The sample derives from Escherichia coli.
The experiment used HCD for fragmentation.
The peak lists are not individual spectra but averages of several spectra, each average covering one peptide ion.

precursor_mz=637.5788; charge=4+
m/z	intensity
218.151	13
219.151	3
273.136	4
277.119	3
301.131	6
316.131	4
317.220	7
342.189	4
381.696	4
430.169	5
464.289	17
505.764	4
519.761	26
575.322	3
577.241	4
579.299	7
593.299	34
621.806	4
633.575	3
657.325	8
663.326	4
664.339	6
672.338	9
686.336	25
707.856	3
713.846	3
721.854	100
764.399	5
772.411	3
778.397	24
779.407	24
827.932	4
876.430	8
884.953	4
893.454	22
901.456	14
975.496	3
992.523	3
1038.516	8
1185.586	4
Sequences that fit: {"NARPGYLEHFWALVNWEFVAK": "99%"}
Molecular formula: C123H171N31O29 | Theoretical neutral mass: 2546.2859 Da | Bonds covered: 13 of 20 | From protein: Superoxide dismutase [Fe] (sodB, P0AGD3) | Species: Escherichia coli
Peaks accounted for:
y2 218.151
y2 isotope 219.151
internal-NW-CO 273.136
internal-EF 277.119
internal-NW 301.131
internal-WE 316.131
y3 317.220
b3 342.189
y6-NH3(2+) 381.696
internal-NWE 430.169
y4 464.289
b9(2+) 519.761
y5-H2O 575.322
internal-NWEF 577.241
b10(2+) 593.299
b11(2+) 686.336
b12(2+) 721.854
b7 772.411
b13(2+) 778.397
y6 779.407
b14(2+) 827.932
y7-NH3 876.430
b15(2+) 884.953
y7 893.454
b8 901.456
y8-NH3 975.496
y8 992.523
b9 1038.516
b10 1185.586